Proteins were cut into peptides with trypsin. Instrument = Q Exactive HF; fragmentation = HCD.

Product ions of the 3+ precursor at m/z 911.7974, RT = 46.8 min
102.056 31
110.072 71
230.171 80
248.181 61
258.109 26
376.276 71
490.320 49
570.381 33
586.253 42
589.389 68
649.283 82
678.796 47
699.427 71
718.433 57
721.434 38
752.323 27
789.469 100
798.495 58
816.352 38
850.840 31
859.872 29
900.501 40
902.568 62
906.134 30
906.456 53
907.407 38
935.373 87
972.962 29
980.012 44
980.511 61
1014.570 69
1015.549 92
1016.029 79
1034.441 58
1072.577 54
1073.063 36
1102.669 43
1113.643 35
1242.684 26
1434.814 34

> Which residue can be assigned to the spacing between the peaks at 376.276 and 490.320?
The residue mass of asparagine (N) is 114.043, which matches the gap of 114.044.

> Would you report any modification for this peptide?
Yes, it has a TMT 6/10/11-plex tag on the N-terminus, carbamidomethylation on C1, deamidation on N4 and a TMT 6/10/11-plex tag on K22.

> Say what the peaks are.
102.056 (immonium E) | 110.072 (immonium H) | 230.171 (tag ion) | 376.276 (y1) | 490.320 (y2) | 586.253 (b10 2+) | 589.389 (y3) | 649.283 (b4) | 678.796 (b12 2+) | 718.433 (y4) | 752.323 (b13 2+) | 789.469 (y5) | 816.352 (b14 2+) | 859.872 (b15 2+) | 907.407 (b16-H2O 2+) | 935.373 (b8) | 972.962 (b17 2+) | 1034.441 (b9) | 1102.669 (y8) | 1434.814 (y11)

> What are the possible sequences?
[TMT6plex]-C[Carbamidomethyl]SGN[Deamidated]GGGDVHQGFQSLLAEVNK[TMT6plex] (95%)

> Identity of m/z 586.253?
Identity of m/z 586.253: b10 2+ - the first 10 residues (CSGNGGGDVH), charge 2+.

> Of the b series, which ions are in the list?
b4, b8, b9, b10, b12, b13, b14, b15 and b17.